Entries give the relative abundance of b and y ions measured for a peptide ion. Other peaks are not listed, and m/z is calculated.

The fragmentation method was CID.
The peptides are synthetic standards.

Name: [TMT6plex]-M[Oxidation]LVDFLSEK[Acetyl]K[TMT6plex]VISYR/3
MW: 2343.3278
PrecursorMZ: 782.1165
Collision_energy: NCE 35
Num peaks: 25
338.182 20 y2
377.206 20 b1
425.214 20 y3
497.816 30 y6(2+)
538.298 40 y4
582.869 140 y7(2+)
589.358 50 b3
637.367 20 y5
647.390 30 y8(2+)
690.906 50 y9(2+)
704.385 140 b4
747.448 50 y10(2+)
820.982 999 y11(2+)
851.453 20 b5
854.491 20 b10(2+)
878.496 40 y12(2+)
904.026 70 b11(2+)
960.568 110 b12(2+)
984.572 90 y14(2+)
1004.084 30 b13(2+)
1051.570 30 b7
1085.615 90 b14(2+)
1180.612 30 b8
1380.805 20 y9
1493.889 10 y10

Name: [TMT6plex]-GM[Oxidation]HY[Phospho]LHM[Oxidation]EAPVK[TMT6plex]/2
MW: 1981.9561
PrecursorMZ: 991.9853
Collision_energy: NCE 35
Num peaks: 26
376.276 180 y1
434.227 20 b2
460.260 20 y6(2+)
475.344 30 y2
571.286 40 b3
572.397 340 y3
643.434 220 y4
706.291 20 b9(2+)
754.817 50 b10(2+)
772.477 80 y5
775.375 20 y10(2+)
804.351 30 b11(2+)
814.316 50 b4
848.893 30 y11(2+)
919.512 210 y6
927.400 999 b5
1056.571 80 y7
1064.459 60 b6
1169.655 50 y8
1211.494 30 b7
1340.537 100 b8
1411.574 220 b9
1412.685 100 y9
1549.744 20 y10
1607.695 60 b11
1696.779 10 y11

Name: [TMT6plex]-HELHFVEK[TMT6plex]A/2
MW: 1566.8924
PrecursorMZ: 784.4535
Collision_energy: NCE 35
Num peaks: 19
367.229 340 b1
447.313 410 y2
480.279 30 y6(2+)
496.272 689 b2
536.821 20 y7(2+)
561.301 20 b7(2+)
576.355 370 y3
601.343 40 y8(2+)
609.356 649 b3
675.424 490 y4
739.930 999 b8(2+)
746.415 519 b4
822.492 669 y5
893.483 380 b5
959.551 919 y6
992.552 300 b6
1072.635 669 y7
1121.594 340 b7
1201.678 400 y8

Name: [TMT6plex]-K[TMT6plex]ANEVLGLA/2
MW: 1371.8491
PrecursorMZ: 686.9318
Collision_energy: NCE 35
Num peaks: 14
451.279 220 b4(2+)
472.313 40 y5
500.813 380 b5(2+)
557.355 519 b6(2+)
585.866 999 b7(2+)
587.428 50 b1
601.356 10 y6
642.408 769 b8(2+)
658.465 60 b2
772.508 10 b3
901.551 30 b4
1000.619 50 b5
1113.703 20 b6
1170.725 20 b7

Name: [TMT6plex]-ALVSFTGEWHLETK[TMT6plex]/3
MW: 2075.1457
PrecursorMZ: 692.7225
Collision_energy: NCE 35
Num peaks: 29
301.207 30 b1
376.276 240 y1
414.291 60 b2
428.758 310 y5(2+)
477.323 470 y2
513.360 220 b3
521.798 150 y6(2+)
586.319 50 y7(2+)
600.392 110 b4
606.366 999 y3
614.830 110 y8(2+)
665.354 370 y9(2+)
679.359 809 b10(2+)
719.450 969 y4
735.901 480 b11(2+)
738.888 30 y10(2+)
747.460 90 b5
782.404 70 y11(2+)
800.422 480 b12(2+)
831.938 40 y12(2+)
848.508 110 b6
850.946 100 b13(2+)
856.509 280 y5
888.480 70 y13(2+)
905.529 80 b7
1034.572 629 b8
1042.588 70 y6
1220.651 350 b9
1228.652 50 y8

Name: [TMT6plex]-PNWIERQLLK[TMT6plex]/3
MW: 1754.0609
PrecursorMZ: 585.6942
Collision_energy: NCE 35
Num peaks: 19
376.276 999 y1
441.266 125 b2
443.805 687 y5(2+)
489.360 718 y2
508.327 62 y6(2+)
513.290 624 b6(2+)
564.869 219 y7(2+)
577.319 187 b7(2+)
602.444 312 y3
627.345 281 b3
633.861 156 b8(2+)
657.908 187 y8(2+)
690.404 312 b9(2+)
714.930 156 y9(2+)
730.502 375 y4
740.429 375 b4
869.472 437 b5
886.604 94 y5
1015.646 156 y6

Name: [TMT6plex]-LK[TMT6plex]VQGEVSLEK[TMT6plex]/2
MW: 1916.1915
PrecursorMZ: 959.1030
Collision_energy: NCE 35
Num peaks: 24
343.254 50 b1
376.276 200 y1
505.318 60 y2
557.355 30 b6(2+)
606.889 10 b7(2+)
618.402 20 y3
650.405 60 b8(2+)
700.512 140 b2
705.434 110 y4
771.469 50 b10(2+)
787.980 230 y10(2+)
799.581 100 b3
804.503 130 y5
927.639 999 b4
984.661 10 b5
990.567 70 y7
1113.703 80 b6
1118.625 90 y8
1212.772 50 b7
1217.694 140 y9
1299.804 60 b8
1412.888 40 b9
1541.930 260 b10
1574.952 20 y10

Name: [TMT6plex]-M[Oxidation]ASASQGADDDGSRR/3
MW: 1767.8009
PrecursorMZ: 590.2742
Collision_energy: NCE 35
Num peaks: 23
175.119 20 y1
209.630 30 y3(2+)
238.140 999 y4(2+)
295.654 749 y5(2+)
353.167 749 y6(2+)
377.206 20 b1
410.681 60 y7(2+)
475.274 40 y4
535.275 20 b3
538.739 20 y10(2+)
606.312 60 b4
617.774 10 y12(2+)
661.290 10 y13(2+)
693.344 30 b5
696.809 120 y14(2+)
797.852 170 b14(2+)
821.402 60 b6
878.424 20 b7
948.413 20 y9
949.461 10 b8
1064.488 250 b9
1179.515 220 b10
1294.542 230 b11